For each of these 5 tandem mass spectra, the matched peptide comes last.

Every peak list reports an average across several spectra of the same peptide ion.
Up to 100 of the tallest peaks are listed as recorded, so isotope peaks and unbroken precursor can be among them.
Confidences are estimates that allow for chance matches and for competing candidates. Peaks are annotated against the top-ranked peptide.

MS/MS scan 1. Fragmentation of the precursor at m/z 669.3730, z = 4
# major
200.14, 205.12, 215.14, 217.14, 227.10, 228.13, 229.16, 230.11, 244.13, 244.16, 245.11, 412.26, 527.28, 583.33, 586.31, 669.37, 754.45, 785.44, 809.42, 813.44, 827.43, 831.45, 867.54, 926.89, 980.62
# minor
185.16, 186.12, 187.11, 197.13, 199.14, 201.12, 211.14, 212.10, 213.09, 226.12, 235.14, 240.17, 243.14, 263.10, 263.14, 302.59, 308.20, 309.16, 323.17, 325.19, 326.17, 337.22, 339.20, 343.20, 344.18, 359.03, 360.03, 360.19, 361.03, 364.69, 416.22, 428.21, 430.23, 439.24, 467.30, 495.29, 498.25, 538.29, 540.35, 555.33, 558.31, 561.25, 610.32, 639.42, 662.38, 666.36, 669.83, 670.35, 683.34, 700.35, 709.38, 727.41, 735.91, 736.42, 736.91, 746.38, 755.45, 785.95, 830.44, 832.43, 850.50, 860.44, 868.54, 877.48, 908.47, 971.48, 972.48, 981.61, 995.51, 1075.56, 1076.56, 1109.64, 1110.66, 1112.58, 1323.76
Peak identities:
244.16,y(2)+
412.26,y(4)+
540.35,y(5)+
639.42,y(6)+
754.45,y(7)+
867.54,y(8)+
980.62,y(9)+
1109.64,y(10)+
555.33,y(10)++
1323.76,y(12)+
662.38,y(12)++
735.91,y(13)++
785.44,y(14)++
727.41,y(20)+++
228.13,b(3)+
325.19,b(4)+
495.29,b(6)+
850.50,y(8)-NH3+
200.14,a(3)+
467.30,a(6)+
669.37,parent++++
308.20,IPP internal
343.20,DVK internal
736.42,y(13)++ iso1
736.91,y(13)++ iso2
755.45,y(7)+ iso1
785.95,y(14)++ iso1
868.54,y(8)+ iso1
981.61,y(9)+ iso1
1110.66,y(10)+ iso1
Peptide call: AGVPGIPPN[Deamidated]STLVFDVELLDVKPAPK
ID confidence: firm
Runners-up: nothing close

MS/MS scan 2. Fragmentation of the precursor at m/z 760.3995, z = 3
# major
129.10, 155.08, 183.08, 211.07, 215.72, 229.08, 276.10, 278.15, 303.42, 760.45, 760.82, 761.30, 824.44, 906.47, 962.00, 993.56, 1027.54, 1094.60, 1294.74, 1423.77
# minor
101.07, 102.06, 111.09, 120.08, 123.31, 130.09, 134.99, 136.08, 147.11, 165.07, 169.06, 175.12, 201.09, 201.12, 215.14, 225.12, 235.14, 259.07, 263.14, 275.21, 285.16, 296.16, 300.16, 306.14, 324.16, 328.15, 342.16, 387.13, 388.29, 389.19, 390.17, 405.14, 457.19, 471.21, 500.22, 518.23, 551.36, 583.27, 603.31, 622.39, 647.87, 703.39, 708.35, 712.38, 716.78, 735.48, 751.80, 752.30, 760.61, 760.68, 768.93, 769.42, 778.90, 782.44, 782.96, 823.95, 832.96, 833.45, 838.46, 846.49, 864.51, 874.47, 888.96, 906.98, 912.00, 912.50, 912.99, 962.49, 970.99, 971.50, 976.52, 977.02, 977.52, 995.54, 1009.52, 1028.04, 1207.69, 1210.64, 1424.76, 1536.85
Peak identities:
147.11,y(1)+
275.21,y(2)+
388.29,y(3)+
551.36,y(4)+
622.39,y(5)+
735.48,y(6)+
864.51,y(7)+
993.56,y(8)+
300.16,b(3)+
708.35,b(12)++
129.10,y(1)-H2O+
130.09,y(1)-NH3+
169.06,b(2)-H2O+
101.07,imm. Q
102.06,imm. E
136.08,imm. Y
Peptide call: ADLEMQIEN[Deamidated]LKEELAYLKK
ID confidence: firm
Runners-up: nothing close

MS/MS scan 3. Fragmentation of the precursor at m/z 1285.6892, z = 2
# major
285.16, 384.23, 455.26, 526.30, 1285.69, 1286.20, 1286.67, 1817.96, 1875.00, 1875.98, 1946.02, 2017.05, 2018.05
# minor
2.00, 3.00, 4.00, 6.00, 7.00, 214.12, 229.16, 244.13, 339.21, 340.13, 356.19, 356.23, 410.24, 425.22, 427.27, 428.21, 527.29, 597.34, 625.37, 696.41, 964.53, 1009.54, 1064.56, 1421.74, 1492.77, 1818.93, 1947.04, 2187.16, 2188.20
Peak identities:
964.53,y(8)+
1421.74,y(12)+
1492.77,y(13)+
1817.96,y(16)+
1875.00,y(17)+
1946.02,y(18)+
2017.05,y(19)+
2187.16,y(21)+
214.12,b(3)+
285.16,b(4)+
384.23,b(5)+
455.26,b(6)+
625.37,b(8)+
696.41,b(9)+
1818.93,b(20)-H2O+
356.23,a(5)+
427.27,a(6)+
1285.69,parent++
1286.20,parent++ iso1
1875.98,y(17)+ iso1
1947.04,y(18)+ iso1
2018.05,y(19)+ iso1
2188.20,y(21)+ iso1
Peptide call: AAAAVAVAAGPVEAAEEKTEFDVILK
ID confidence: good
Runners-up: nothing close

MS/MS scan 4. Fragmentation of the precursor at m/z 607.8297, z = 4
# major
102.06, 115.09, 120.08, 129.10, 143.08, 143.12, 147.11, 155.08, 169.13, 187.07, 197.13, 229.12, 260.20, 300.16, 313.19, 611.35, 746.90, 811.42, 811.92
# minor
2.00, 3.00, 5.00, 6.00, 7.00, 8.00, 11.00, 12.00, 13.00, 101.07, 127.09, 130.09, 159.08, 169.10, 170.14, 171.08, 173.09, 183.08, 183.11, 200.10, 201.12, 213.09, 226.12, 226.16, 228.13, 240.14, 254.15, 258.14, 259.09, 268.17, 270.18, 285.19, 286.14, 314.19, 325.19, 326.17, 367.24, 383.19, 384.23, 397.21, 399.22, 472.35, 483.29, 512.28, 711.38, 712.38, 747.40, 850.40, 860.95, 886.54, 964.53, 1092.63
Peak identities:
147.11,y(1)+
260.20,y(2)+
472.35,y(4)+
964.53,y(8)+
1092.63,y(9)+
711.38,y(12)++
746.90,y(13)++
811.42,y(14)++
860.95,y(15)++
143.08,b(2)+
313.19,b(4)+
483.29,b(6)+
611.35,b(8)+
129.10,y(1)-H2O+
130.09,y(1)-NH3+
115.09,a(2)+
285.19,a(4)+
127.09,GP-CO internal
155.08,GP internal
169.13,PV-CO internal
197.13,PV internal
200.10,AAG internal
201.12,VE-CO internal
226.12,AGP internal
229.12,VE internal
240.14,EK-H2O internal
254.15,GPV internal
258.14,EK internal
259.09,EE internal
270.18,VAV internal
300.16,VEA internal
325.19,AGPV internal
326.17,PVE internal
383.19,GPVE internal
397.21,PVEA internal
102.06,imm. E
120.08,imm. F
170.14,PV-CO internal iso1
314.19,b(4)+ iso1
747.40,y(13)++ iso1
811.92,y(14)++ iso1
Peptide call: AAVAVAAGPVEAAEEKTEFDVILK
ID confidence: firm
Runners-up: nothing close

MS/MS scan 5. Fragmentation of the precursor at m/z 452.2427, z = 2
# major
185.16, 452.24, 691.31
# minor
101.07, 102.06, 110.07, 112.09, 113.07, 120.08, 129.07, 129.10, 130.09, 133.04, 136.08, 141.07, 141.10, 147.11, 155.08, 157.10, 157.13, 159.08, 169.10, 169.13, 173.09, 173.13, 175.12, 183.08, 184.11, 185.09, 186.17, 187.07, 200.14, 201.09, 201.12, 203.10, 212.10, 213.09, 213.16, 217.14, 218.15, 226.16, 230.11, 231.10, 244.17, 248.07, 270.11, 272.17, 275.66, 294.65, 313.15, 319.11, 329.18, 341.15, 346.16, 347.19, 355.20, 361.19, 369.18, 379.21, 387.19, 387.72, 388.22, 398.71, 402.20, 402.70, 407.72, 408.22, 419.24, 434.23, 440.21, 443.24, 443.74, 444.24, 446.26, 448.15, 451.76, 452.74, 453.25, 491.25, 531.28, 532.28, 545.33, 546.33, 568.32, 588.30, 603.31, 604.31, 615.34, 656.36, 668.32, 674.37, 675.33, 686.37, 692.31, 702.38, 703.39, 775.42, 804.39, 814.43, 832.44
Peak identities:
147.11,y(1)+
218.15,y(2)+
347.19,y(3)+
446.26,y(4)+
545.33,y(5)+
674.37,y(6)+
775.42,y(7)+
832.44,y(8)+
129.07,b(2)+
230.11,b(3)+
129.10,y(1)-H2O+
130.09,y(1)-NH3+
200.14,y(2)-H2O+
201.12,y(2)-NH3+
329.18,y(3)-H2O+
656.36,y(6)-H2O+
379.21,y(7)-H2O++
814.43,y(8)-H2O+
407.72,y(8)-H2O++
212.10,b(3)-H2O+
341.15,b(4)-H2O+
440.21,b(5)-H2O+
668.32,b(7)-H2O+
101.07,a(2)+
443.24,parent-H2O++
452.24,parent++
387.19,GTEV internal
102.06,imm. E
408.22,y(8)-H2O++ iso1
443.74,parent-H2O++ iso1
444.24,parent-H2O++ iso2
452.74,parent++ iso1
453.25,parent++ iso2
546.33,y(5)+ iso1
Peptide call: AGTEVVEAK
ID confidence: firm
Runners-up: nothing close

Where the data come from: In terms of species, the sample is from Escherichia coli. Peptide fragmentation: HCD.